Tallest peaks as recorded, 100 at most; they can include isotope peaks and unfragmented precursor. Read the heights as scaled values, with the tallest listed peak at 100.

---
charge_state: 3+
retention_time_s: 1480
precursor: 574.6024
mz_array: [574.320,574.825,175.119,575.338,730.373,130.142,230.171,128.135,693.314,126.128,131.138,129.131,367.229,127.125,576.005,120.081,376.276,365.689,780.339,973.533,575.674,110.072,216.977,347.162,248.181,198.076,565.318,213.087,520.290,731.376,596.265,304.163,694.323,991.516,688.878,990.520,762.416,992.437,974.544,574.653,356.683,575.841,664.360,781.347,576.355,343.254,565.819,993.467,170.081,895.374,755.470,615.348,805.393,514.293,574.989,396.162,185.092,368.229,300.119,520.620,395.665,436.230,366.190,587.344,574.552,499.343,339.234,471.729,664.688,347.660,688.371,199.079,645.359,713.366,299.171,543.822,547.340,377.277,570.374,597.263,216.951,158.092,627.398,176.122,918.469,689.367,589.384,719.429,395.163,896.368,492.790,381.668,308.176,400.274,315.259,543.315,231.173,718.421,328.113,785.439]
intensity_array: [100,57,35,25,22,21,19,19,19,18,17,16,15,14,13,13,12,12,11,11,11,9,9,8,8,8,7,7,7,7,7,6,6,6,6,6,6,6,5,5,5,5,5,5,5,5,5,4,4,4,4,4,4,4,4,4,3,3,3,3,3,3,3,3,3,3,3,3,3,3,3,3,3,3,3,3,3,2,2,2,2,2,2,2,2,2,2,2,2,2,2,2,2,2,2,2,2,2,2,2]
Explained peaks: 175.12 y1 | 436.23 y3 | 596.27 y4 | 693.31 y5 | 347.16 y5++ | 780.34 y6 | 895.37 y7 | 992.44 y8 | 367.23 b1 | 514.29 b2 | 615.35 b3 | 308.18 b3++ | 730.37 b4 | 365.69 b4++ | 471.73 b6++ | 158.09 y1-NH3 | 381.67 y6-H2O++ | 299.17 b3-H2O++ | 356.68 b4-H2O++ | 339.23 a1 | 587.34 a3 | 185.09 int SP | 213.09 int DP | 300.12 int PDS | 328.11 int DPD | 110.07 Imm-H | 120.08 Imm-F | 230.17 whole tag | 126.13 reporter ion | 127.13 reporter ion | 128.14 reporter ion | 129.13 reporter ion | 130.14 reporter ion | 131.14 reporter ion | 176.12 y1 M+1 | 231.17 whole tag M+1 | 366.19 b4++ M+1 | 368.23 b1 M+1 | 597.26 y4 M+1 | 694.32 y5 M+1 | 731.38 b4 M+1 | 781.35 y6 M+1
Candidates, best first: {"[TMT6plex]-HFTDPDSPC[Carbamidomethyl]FNR": "secure"}
Explained intensity: 46%; Cleavages seen: 10 of 11; Precursor neutral mass: 1720.785 Da; Order taken from the database: F10-N11

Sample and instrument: The sample was obtained from Rattus norvegicus. Experimental condition: material: adenohypophysis; multiplexed conditions: negative control and GnRH (gonadorelin) treated. Digestion was done with trypsin. Mass spectrometer: Q Exactive HF. Fragmentation method: HCD.